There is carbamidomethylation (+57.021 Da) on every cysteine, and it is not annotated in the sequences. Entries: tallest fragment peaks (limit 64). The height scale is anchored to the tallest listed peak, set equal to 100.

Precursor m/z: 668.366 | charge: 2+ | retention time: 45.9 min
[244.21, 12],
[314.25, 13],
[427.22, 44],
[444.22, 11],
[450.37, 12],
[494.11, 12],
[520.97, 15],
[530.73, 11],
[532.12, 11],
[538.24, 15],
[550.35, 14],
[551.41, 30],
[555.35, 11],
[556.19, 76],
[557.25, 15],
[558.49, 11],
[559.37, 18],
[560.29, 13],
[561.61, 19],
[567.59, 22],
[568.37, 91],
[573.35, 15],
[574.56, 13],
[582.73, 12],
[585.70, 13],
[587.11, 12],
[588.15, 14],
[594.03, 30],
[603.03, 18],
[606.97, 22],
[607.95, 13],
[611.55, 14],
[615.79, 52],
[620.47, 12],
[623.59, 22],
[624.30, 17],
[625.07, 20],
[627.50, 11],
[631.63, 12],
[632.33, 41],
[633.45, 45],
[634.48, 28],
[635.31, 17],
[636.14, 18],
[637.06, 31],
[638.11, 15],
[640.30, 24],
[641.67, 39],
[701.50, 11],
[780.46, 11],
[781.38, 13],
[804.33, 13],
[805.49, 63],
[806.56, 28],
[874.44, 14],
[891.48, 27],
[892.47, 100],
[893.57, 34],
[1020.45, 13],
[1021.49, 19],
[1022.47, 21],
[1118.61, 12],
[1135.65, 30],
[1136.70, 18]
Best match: SLNESK[+8.0142]IEIER[+10.0083] (prob. 99%)
Mods: a heavy SILAC label on K6 and a heavy SILAC label on R11 | Calculated monoisotopic mass: 1334.7161 Da | Backbone bonds with an ion: 7 of 10 | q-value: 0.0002 | Protein's organism: Homo sapiens | Precursor neutral mass: 1334.717 Da
Interpreted peaks: 892.47 -> y7+; 568.37 -> y9++; 556.19 -> y4+; 805.49 -> y6+; 427.22 -> y3+; 893.57 -> y7+ M+1; 1135.65 -> y9+; 806.56 -> y6+ M+1; 891.48 -> b8-H2O+; 1022.47 -> b9+; 1021.49 -> y8+; 1136.70 -> y9+ M+1; 538.24 -> y4-H2O+; 557.25 -> y4+ M+1; 874.44 -> y7-H2O+; 314.25 -> y2+; 780.46 -> b7+; 444.22 -> b4+

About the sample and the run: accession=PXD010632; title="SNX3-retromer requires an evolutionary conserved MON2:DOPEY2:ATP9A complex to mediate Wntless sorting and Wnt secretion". The sample material stems from Homo sapiens. Sample conditions: strain: RPE-1; material: cell lysate; extract: GFP nanotrap immunoprecipitation; silac channels: GFP (light), GFP-SNX3 (medium), GFP-SNX12 (heavy). The peptides result from digestion with trypsin. The mass spectrometer used was LTQ Orbitrap Velos, with CID as the fragmentation method. The fragment scans are low resolution (about ±0.5 m/z).